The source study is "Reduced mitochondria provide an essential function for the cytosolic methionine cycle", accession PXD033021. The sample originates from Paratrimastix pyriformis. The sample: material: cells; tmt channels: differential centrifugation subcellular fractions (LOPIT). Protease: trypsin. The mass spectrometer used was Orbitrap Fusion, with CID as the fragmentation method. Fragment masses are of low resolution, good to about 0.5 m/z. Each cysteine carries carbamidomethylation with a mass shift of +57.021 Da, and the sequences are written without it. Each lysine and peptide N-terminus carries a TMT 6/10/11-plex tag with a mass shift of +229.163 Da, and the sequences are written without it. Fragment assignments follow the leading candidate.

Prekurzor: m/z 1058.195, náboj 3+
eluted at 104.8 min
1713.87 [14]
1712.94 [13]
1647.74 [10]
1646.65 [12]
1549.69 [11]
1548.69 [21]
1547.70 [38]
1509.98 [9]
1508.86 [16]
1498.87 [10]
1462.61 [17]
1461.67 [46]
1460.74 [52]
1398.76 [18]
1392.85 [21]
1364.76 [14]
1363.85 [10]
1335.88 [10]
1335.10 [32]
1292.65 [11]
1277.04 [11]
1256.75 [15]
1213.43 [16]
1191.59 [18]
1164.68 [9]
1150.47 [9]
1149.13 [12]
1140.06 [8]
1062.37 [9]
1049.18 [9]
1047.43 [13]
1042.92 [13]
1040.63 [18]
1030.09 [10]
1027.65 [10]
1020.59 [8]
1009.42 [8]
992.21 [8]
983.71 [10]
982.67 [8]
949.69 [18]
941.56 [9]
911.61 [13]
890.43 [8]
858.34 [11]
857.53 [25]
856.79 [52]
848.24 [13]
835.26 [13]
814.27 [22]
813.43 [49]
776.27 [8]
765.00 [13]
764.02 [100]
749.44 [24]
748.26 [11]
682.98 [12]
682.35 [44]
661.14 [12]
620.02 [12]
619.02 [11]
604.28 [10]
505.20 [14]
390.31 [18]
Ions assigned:
ion	m/z
y3	390.31
y4	505.20
y11++ or b11++	682.35
y6	748.26
b12++	764.02
b13++	813.43
b14-H2O++	848.24
b14++	856.79
y23+++	890.43
b17-H2O++	982.67
y8	1062.37
b19-H2O++	1140.06
b19++	1149.13
y9	1191.59
b20++	1213.43
y22++	1256.75
y10	1292.65
y23++ or b22++	1335.10
b11	1363.85
y25++	1398.76
y12	1460.74
y12 M+1	1461.67
a12	1498.87
b12-H2O	1508.86
b12-H2O M+1	1509.98
y13	1547.70
y13 M+1	1548.69
y14	1646.65
y14 M+1	1647.74
b14	1712.94
b14 M+1	1713.87
Interpretation: FGARPPPSPVQYVSPATEWQQDDQSR
Confidence: 99%
PTMs: only the fixed ones
Formula: C138[13C]4H211N38[15N]O44
Share of listed intensity explained: 63%
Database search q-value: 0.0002
Protein: RNA helicase (PAPYR_5201, A0ABQ8UI66)
Location: 621-646
Species: Paratrimastix pyriformis